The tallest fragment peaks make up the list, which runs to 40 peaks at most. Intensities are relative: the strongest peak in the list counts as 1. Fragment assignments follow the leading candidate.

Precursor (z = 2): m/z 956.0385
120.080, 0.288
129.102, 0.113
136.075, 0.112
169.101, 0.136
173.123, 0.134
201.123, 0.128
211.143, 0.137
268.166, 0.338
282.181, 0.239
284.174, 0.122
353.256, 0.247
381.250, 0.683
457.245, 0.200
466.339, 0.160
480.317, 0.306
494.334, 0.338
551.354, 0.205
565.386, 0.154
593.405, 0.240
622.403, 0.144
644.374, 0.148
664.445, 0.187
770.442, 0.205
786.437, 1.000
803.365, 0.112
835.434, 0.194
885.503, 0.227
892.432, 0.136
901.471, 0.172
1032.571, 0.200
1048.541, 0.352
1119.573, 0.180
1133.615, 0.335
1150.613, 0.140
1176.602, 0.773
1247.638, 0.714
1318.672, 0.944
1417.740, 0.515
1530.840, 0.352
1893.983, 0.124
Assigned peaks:
644.374	y6
786.437	y8
901.471	y9
1048.541	y10
1119.573	y11
1176.602	y12
1247.638	y13
1318.672	y14
1417.740	y15
1530.840	y16
211.143	b2
282.181	b3
381.250	b4
494.334	b5
593.405	b6
664.445	b7
129.102	y1-H2O
353.256	a4
466.339	a5
268.166	internal PAV
480.317	internal PAVLV
551.354	internal PAVLVA
120.080	immonium F
Ranking:
  LPAVLVAAGAFDAAAQALNK (99%)
Modified residues: none | Molecular formula: C87H143N23O25 | Theoretical neutral mass: 1910.0625 Da | Precursor error: -0.1 ppm | Cleavages seen: 12 of 19 | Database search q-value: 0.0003 | Precursor neutral mass: 1910.062 Da | Stretches of unproven order: L1-P2, A15-K20

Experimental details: Protein digestion was performed with trypsin.